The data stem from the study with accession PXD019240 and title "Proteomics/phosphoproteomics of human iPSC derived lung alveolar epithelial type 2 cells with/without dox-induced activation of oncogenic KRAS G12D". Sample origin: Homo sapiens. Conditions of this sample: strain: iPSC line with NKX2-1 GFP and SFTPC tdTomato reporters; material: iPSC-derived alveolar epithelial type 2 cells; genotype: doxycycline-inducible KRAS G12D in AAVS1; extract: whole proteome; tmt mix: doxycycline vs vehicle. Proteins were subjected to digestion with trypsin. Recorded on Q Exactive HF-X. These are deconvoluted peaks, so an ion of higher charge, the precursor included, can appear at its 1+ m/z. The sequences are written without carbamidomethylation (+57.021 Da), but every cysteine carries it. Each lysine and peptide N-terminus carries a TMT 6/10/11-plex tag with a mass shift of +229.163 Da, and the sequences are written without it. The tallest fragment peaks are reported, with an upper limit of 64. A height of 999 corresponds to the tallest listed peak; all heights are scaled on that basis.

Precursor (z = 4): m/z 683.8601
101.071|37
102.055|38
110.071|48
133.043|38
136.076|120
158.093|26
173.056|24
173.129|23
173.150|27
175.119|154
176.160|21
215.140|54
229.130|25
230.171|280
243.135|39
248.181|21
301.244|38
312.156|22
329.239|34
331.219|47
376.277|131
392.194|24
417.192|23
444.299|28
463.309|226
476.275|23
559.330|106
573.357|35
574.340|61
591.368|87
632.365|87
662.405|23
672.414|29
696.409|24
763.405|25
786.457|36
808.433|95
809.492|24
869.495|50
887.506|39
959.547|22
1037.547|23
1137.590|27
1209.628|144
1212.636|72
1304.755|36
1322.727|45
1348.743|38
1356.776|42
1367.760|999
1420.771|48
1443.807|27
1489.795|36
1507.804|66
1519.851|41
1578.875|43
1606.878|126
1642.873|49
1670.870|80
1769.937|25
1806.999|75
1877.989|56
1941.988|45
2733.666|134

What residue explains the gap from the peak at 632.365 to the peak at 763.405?
The gap equals 131.040 and corresponds to methionine (M), which has a residue mass of 131.040.

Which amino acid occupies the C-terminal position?
K, lysine.

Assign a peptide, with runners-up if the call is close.
VM[Oxidation]VGMGQKDSYVGDEAQSK
Certainty: confident, 99%
Other possibilities: none close

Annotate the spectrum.
y1 376.277; y2 463.309; y3 591.368; y4 662.405; b1 329.239; b2 476.275; b4 632.365; b5 763.405; b9 1420.771; b10 1507.804; b11 1670.870; b12 1769.937; b14 1941.988; y3-H2O 573.357; y3-NH3 574.340; b9-CH4SO 1356.776; b10-CH4SO 1443.807; b10-H2O 1489.795; b11-CH4SO 1606.878; b14-CH4SO 1877.989; a1 301.244; a11 1642.873; imm. Q 101.071; imm. E 102.055; imm. Y 136.076; cleaved tag 230.171

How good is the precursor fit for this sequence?
The calculated value is m/z 683.8605, and the resulting error is -0.6 ppm.

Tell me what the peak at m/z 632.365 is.
Peak m/z 632.365 -> b4: the first 4 residues (VMVG), charge 1+.

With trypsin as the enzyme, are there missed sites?
After K8; 1 in total.

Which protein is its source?
Actin, cytoplasmic 2 (ACTG1, P63261), residues 43 to 61 (shared; other genes: 5).